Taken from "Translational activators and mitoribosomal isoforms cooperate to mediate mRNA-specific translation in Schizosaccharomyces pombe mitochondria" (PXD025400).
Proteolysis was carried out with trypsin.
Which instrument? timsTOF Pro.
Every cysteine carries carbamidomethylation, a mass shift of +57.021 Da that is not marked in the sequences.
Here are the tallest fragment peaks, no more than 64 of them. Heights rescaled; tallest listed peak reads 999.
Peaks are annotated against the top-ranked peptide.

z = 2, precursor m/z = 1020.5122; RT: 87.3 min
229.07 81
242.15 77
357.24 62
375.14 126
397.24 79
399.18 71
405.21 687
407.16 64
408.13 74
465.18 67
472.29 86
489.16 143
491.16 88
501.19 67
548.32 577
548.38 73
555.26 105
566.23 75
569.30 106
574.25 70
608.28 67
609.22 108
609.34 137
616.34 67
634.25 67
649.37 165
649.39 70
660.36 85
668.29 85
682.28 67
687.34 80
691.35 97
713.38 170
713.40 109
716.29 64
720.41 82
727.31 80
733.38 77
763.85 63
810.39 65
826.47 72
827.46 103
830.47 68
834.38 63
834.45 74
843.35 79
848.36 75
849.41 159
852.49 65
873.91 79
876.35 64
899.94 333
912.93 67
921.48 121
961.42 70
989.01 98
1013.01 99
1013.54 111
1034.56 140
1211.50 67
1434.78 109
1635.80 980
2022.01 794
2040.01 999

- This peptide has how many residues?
  A total of 17 residues.

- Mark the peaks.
  y4 = 548.32, y5 +T = 649.37, y6 +A = 720.41, y7 +N = 834.45, y8 +S = 921.48, y9 +L = 1034.56, y14 = 1635.80, y15++ +Y = 899.94, b2 +QL = 242.15, b3 +Y = 405.21, b7-NH3 = 876.35, precursor = 2040.01, internal PEM[+15.9949]D = 489.16

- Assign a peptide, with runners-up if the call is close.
  QLYPEM[+15.9949]DLLSNATPYLR
Certainty: 0.99